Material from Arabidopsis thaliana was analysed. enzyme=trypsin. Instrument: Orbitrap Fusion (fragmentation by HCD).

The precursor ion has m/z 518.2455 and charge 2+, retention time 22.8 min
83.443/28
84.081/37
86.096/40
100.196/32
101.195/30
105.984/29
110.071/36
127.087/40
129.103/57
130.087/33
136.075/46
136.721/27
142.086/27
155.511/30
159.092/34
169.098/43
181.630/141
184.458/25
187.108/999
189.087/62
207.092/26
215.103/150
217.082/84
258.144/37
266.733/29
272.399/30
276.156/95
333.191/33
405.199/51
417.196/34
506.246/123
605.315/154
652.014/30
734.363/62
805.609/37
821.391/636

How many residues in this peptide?
Residue count: 9.

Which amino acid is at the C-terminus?
Lysine, i.e. K.

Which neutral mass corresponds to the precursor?
The value is 1034.476 Da, the product of (m/z − 1.00728) and 2.

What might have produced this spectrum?
DVSEVTEEK
How sure: confident
Not ruled out: nothing close

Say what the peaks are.
276.156 y2, 405.199 y3, 506.246 y4, 605.315 y5, 734.363 y6, 821.391 y7, 215.103 b2, 129.103 y1-H2O, 130.087 y1-NH3, 258.144 y2-H2O, 187.108 a2, 189.087 internal-SE-CO, 217.082 internal-SE, 417.196 internal-SEVT, 84.081 imm. K-NH3